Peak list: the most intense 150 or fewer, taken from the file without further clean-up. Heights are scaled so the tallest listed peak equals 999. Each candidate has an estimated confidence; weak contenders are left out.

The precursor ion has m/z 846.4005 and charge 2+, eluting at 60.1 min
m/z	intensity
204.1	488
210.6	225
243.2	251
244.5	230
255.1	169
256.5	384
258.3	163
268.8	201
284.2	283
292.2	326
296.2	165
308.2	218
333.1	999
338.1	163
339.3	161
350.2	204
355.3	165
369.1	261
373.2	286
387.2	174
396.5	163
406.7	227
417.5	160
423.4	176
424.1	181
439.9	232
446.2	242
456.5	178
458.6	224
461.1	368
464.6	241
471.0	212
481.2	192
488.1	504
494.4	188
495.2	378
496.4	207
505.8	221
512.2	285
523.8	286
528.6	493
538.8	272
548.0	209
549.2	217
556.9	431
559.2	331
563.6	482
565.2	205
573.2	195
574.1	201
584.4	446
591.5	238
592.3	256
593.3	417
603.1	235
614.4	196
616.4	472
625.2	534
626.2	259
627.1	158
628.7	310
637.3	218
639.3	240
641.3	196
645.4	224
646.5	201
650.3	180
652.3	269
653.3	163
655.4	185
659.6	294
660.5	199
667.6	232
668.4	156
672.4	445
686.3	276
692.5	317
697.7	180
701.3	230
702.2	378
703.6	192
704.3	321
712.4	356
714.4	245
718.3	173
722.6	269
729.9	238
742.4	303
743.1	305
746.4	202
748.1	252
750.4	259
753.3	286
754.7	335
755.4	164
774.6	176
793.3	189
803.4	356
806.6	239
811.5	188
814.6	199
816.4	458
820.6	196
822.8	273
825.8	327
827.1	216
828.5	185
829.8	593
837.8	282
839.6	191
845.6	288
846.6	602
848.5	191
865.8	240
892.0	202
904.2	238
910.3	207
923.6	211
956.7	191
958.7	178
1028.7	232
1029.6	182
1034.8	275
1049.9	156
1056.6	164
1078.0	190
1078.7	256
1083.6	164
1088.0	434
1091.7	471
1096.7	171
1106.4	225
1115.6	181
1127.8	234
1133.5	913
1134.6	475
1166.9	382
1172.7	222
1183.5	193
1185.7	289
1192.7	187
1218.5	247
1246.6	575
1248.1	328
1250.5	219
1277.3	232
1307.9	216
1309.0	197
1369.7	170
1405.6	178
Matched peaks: y6+ 616.4, y8+ 816.4, y11+ 1133.5, y12+ 1246.6, b1+ 204.1, b2+ 333.1, b4+ 559.2, b3+ or y4+ 446.2, y11+ 13C 1134.6
Likeliest peptide: [Carbamyl]-C[Carbamidomethyl]ELLSDDSLAVSSPR [fairly high]
Modifications: carbamylation on the N-terminus and carbamidomethylation on C1
Theoretical neutral mass: 1690.7832 Da
Intensity explained: 12%
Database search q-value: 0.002
Organism: Homo sapiens
Precursor neutral mass: 1690.786 Da
Order not fixed by the main ion series: S5-D7, S8-L9, A10-R15

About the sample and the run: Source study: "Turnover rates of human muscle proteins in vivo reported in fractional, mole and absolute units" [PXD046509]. The origin of the sample is Homo sapiens. Three physically active volunteers drank deuterium oxide daily for 12 days, with vastus lateralis biopsies taken on days 8 and 12. Label-free proteomics measured protein abundance and fractional turnover from peptide mass isotopomer changes, to compare turnover in fractional, molar and absolute units. Sample conditions: material: vastus lateralis muscle; clinical group: healthy, physically active; treatment: daily deuterium oxide (D2O) intake; time: day 8 of D2O intake. The protein sample was treated with trypsin for digestion. Fragment spectra were generated by HCD and measured on Q Exactive HF. The fragment scans are low resolution (about ±0.5 m/z).